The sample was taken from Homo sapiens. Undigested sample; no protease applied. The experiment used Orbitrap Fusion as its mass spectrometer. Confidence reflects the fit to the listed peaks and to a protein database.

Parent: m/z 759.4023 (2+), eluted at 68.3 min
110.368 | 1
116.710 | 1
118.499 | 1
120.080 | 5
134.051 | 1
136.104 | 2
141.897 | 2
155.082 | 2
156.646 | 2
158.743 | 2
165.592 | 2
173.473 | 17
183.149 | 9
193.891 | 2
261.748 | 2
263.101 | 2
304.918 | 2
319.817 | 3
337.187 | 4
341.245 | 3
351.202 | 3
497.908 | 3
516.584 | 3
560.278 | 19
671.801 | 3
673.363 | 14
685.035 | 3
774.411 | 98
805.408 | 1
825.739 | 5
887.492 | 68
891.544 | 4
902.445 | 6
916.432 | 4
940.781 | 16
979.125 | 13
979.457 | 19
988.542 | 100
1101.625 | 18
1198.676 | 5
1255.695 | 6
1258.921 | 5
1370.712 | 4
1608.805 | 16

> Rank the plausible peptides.
FDGPITITIVNRDG
Est. probability: 0.99

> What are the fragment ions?
120.080 (F immonium), 155.082 (internal-GP), 263.101 (b2), 560.278 (y5), 673.363 (y6), 774.411 (y7), 887.492 (y8), 988.542 (y9), 1101.625 (y10), 1198.676 (y11), 1255.695 (y12), 1370.712 (y13)

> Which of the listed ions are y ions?
y5, y6, y7, y8, y9, y10, y11, y12 and y13.

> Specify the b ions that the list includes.
b2.

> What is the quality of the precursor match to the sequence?
The calculated m/z is 759.4016, so the error is +1.0 ppm.

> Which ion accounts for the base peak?
For m/z 988.542, the assignment is y9: the last 9 residues (TITIVNRDG), charge 1+.